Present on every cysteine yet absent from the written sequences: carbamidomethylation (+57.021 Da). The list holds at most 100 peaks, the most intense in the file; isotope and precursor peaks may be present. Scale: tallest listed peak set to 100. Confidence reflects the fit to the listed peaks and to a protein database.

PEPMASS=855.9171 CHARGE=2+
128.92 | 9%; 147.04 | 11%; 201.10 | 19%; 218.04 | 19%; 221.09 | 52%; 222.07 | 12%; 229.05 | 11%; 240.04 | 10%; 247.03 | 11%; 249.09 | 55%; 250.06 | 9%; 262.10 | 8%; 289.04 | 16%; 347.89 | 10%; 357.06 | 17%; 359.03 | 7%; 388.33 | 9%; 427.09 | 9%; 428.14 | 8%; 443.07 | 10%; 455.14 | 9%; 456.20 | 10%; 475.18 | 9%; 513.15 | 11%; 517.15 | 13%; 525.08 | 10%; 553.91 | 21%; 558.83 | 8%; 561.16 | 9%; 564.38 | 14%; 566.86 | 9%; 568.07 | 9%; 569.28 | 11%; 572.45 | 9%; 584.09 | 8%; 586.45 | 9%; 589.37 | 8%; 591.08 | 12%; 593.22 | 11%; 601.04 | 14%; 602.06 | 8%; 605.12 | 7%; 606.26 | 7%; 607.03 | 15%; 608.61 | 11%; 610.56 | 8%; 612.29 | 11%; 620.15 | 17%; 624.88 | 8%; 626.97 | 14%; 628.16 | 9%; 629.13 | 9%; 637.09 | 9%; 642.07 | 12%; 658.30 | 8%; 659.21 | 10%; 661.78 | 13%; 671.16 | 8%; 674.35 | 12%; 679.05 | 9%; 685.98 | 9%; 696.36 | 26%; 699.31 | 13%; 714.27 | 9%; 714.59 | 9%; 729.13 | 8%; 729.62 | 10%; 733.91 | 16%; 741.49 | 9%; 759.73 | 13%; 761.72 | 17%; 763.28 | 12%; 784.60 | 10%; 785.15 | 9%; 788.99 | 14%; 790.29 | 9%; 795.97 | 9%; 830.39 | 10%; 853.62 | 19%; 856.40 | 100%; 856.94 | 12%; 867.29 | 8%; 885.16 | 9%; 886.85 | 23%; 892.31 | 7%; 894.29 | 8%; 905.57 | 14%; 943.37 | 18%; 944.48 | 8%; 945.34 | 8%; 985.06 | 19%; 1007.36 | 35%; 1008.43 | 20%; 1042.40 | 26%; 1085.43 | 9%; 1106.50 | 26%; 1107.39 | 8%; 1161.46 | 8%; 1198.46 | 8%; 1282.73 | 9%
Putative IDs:
1) TFVEQVN(deam)EVM(ox)EVAAK (0.99)
Mods: deamidation on N7 and oxidation on M10 | Molecular formula: C74H119N17O27S | Backbone bonds with an ion: 10 of 14 | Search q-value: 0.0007 | Protein: Glyceraldehyde-3-phosphate dehydrogenase (Tery_4030, Q10XH6) | Residues: 255-269 | Organism: Trichodesmium erythraeum | Observed mass: 1709.820 Da | Order not fixed by the main ion series: T1-F2, V3-Q5, V9-M10
Ion assignments:
128.92,y1-H2O
147.04,y1
218.04,y2
221.09,a2
249.09,b2
289.04,y3
388.33,y4
517.15,y5
553.91,y10++
605.12,b5
763.28,y7
892.31,y8
1007.36,y9
1008.43,y9 isotope
1106.50,y10
1107.39,y10 isotope

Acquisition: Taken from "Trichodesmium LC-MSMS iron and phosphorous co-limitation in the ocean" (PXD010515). In terms of species, the sample is from Trichodesmium erythraeum IMS101. Recorded for this sample: strain: IMS101. Protease: trypsin. Acquired on Orbitrap Fusion. Fragment m/z values are accurate only to about 0.5.